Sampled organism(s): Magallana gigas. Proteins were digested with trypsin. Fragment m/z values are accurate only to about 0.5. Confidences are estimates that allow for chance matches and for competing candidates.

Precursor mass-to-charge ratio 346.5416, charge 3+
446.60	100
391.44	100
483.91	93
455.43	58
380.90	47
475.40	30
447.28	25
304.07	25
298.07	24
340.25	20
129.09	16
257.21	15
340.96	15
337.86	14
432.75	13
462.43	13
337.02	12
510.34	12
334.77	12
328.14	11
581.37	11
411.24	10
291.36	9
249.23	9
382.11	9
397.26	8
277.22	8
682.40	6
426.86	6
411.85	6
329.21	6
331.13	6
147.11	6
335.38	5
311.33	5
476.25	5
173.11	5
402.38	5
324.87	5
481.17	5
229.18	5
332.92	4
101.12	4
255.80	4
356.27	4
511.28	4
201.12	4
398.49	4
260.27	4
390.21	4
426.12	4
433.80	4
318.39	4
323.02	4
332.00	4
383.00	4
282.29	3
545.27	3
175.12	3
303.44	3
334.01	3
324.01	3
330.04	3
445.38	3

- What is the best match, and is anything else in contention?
  AGQVTAIHLK
Chance of being right: 99%

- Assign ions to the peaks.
  a2 (101.12); y1 (147.11); b3 (257.21); y2 (260.27); y5^2 (291.36); y8^3 (304.07); a4 (328.14); b4 (356.27); b8-H2O^2 (380.90); y7^2 (391.44); y3 (397.26); b9^2 (446.60); y8^2 (455.43); y9^2 (483.91); y4 (510.34); y4 M+1 (511.28); y5 (581.37); y6 (682.40)

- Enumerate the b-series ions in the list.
  b3, b4 and b9.

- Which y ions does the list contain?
  y1, y2, y3, y4, y5, y6, y7, y8 and y9.